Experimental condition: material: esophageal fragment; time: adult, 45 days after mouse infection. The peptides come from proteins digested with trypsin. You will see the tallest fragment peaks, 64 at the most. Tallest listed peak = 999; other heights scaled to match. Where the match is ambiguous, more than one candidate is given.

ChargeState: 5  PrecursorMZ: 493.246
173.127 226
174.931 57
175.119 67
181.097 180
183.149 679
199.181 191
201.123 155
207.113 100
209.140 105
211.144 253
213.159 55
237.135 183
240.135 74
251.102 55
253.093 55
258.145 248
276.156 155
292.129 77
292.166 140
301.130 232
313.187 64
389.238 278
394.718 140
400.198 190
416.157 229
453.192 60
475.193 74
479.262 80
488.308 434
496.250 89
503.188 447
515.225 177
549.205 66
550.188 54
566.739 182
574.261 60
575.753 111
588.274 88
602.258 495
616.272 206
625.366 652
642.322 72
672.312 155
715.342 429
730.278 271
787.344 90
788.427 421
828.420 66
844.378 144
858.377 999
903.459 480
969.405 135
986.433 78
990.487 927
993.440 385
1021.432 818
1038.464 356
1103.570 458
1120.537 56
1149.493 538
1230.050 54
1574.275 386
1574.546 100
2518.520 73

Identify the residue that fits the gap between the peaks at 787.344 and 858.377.
The spacing of 71.033 matches alanine (A), whose residue mass is 71.037.

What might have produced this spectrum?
{"YKQDHDAYQPLLSDYHVLEK": "99%"}

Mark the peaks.
173.127 (internal-LS-CO); 183.149 (internal-PL-CO); 201.123 (internal-LS); 209.140 (internal-HV-CO); 211.144 (internal-PL); 213.159 (internal-VL); 237.135 (internal-HV); 253.093 (internal-DH); 258.145 (y2-H2O); 276.156 (y2); 292.129 (internal-YQ); 292.166 (b2); 301.130 (internal-YH); 313.187 (y5++); 389.238 (y3); 394.718 (y6++); 400.198 (internal-YHV); 416.157 (internal-DYH); 479.262 (internal-HVLE); 488.308 (y4); 503.188 (internal-SDYH); 515.225 (internal-DYHV); 566.739 (b9-NH3++); 625.366 (y5); 672.312 (b5); 787.344 (b6); 788.427 (y6); 858.377 (b7); 903.459 (y7); 990.487 (y8); 993.440 (a8); 1021.432 (b8); 1103.570 (y9); 1149.493 (b9)

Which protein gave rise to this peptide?
LTD domain-containing protein (A0A5K4FFR4), residues 174 to 193.

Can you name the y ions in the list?
y2, y3, y4, y5, y6, y7, y8 and y9.